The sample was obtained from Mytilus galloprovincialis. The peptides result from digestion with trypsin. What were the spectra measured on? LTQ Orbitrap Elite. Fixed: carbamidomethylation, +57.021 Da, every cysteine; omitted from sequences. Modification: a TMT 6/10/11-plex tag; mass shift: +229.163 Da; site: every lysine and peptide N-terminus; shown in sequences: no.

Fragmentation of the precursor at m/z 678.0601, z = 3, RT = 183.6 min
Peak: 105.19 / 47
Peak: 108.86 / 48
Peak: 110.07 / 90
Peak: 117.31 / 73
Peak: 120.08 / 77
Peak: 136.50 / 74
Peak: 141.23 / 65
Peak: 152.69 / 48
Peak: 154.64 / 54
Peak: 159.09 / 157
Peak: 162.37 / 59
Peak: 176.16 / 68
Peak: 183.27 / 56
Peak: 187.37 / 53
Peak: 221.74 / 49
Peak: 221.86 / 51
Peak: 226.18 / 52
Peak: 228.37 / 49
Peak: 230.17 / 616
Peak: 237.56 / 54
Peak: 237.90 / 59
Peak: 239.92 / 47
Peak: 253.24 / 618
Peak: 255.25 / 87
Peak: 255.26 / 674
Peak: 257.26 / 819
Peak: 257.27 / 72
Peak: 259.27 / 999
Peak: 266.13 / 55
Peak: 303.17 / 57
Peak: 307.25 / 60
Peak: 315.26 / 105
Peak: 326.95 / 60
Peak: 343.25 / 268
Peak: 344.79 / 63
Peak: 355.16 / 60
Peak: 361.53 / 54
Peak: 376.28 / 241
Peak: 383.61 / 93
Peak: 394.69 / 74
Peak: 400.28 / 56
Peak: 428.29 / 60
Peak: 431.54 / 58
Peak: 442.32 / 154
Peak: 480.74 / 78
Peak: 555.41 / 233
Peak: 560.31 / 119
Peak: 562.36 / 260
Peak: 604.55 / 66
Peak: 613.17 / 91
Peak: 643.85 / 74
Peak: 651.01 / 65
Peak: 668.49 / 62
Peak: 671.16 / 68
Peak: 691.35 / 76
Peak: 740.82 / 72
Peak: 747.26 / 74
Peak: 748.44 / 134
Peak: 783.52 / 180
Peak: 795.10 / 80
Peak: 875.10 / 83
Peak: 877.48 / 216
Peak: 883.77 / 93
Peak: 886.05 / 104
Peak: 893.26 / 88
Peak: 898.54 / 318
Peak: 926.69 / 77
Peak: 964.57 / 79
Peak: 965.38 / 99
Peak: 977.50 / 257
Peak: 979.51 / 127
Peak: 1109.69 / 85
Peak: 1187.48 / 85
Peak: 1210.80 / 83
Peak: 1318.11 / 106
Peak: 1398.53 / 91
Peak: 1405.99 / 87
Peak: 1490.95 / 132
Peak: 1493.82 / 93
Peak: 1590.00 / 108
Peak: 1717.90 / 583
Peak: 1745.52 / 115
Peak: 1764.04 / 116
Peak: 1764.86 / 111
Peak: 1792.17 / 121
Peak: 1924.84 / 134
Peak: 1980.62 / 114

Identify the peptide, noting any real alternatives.
LVLLDDTREWWK
Chance of being right: 0.99

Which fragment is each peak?
376.28 [y1], 562.36 [y2], 748.44 [y3], 877.48 [y4], 343.25 [b1], 442.32 [b2], 555.41 [b3], 668.49 [b4], 783.52 [b5], 898.54 [b6], 315.26 [a1], 159.09 [imm W], 230.17 [cleaved tag]